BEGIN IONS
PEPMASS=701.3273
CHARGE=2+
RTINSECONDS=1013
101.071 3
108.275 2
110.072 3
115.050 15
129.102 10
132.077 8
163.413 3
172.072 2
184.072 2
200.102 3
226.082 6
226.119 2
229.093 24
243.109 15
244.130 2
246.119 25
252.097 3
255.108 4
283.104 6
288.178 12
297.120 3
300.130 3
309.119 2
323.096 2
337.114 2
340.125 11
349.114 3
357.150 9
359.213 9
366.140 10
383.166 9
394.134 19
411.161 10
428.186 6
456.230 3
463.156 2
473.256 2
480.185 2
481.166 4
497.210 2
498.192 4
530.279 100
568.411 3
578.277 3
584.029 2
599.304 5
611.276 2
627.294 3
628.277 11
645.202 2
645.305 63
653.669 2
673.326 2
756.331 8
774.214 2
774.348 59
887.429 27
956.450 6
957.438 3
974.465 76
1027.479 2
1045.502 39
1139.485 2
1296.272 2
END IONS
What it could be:
1) NNAGAQQSPQGSSR (highly likely)
Chemical formula: C53H88N22O23
Monoisotopic mass: 1400.6393 Da
Matched intensity: 32%
Cleavages seen: 4 of 13
Protein's organism: Sus scrofa
Precursor neutral mass: 1400.640 Da
Explained peaks:
| m/z | ion |
|---|---|
| 101.071 | imm(Q) |
| 200.102 | internal AGA |
| 229.093 | b2 |
| 243.109 | internal NAG |
| 283.104 | b3-NH3 |
| 300.130 | b3 |
| 340.125 | b4-NH3 |
| 357.150 | b4 |
| 411.161 | b5-NH3 |
| 428.186 | b5 |
| 578.277 | y12-H2O++ |
| 956.450 | y9-H2O |
| 957.438 | y9-NH3 |
| 974.465 | y9 |
| 1027.479 | y10-H2O |
| 1045.502 | y10 |

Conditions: organism=Sus scrofa domesticus. The sample: strain: primary endometrial cells; material: extracellular vesicles from cell culture medium; medium: DMEM without fetal bovine serum. For digestion, trypsin was used. Data were collected on Q Exactive.